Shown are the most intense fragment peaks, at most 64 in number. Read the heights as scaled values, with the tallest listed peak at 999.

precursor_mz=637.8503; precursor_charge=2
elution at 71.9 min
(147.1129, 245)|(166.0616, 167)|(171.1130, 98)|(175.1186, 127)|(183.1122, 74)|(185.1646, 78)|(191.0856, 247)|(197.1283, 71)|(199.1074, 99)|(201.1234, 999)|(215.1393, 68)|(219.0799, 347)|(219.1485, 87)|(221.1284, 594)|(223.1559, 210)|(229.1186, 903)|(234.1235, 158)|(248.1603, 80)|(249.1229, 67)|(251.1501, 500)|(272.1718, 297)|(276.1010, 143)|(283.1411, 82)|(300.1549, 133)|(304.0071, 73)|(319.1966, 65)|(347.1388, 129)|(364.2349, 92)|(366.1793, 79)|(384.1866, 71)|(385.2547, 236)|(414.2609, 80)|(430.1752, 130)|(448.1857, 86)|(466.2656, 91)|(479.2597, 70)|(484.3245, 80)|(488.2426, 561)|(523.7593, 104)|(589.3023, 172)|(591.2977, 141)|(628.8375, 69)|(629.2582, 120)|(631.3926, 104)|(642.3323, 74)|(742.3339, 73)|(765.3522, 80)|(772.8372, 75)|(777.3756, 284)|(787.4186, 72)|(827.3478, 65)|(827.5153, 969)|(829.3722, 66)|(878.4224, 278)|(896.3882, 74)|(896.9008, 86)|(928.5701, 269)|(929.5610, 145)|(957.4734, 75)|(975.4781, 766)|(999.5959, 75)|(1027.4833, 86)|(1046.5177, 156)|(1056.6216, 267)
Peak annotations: 175.1186 = y1, 385.2547 = y3, 484.3245 = y4, 631.3926 = y5, 827.5153 = y7, 414.2609 = y7++, 928.5701 = y8, 999.5959 = y9, 1056.6216 = y10, 219.0799 = b2, 276.1010 = b3, 347.1388 = b4, 448.1857 = b5, 283.1411 = b4-CH4SO, 384.1866 = b5-CH4SO, 430.1752 = b5-H2O, 191.0856 = a2
Peptide call: M(+15.99)AGATPVFVPLR (confident, 99%)
Modified residues: oxidation on M1 | Intensity explained: 28% | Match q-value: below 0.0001 | Neutral mass: 1273.686 Da
Likely co-fragmented peptide: DLAPTWEDLSK (2+, m/z 637.82): 147.1129 = y1, 229.1186 = b2, 300.1549 = b3, 591.2977 = y5, 777.3756 = y6, 878.4224 = y7, 975.4781 = y8, 1046.5177 = y9

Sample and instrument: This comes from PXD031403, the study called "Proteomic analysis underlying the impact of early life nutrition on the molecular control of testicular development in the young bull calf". Sample organism: Bos taurus. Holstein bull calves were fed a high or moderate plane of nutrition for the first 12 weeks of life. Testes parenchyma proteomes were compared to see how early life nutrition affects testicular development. Sample details: material: testes parenchyma. Enzyme: trypsin. Fragmentation was carried out by HCD, with Q Exactive as the instrument.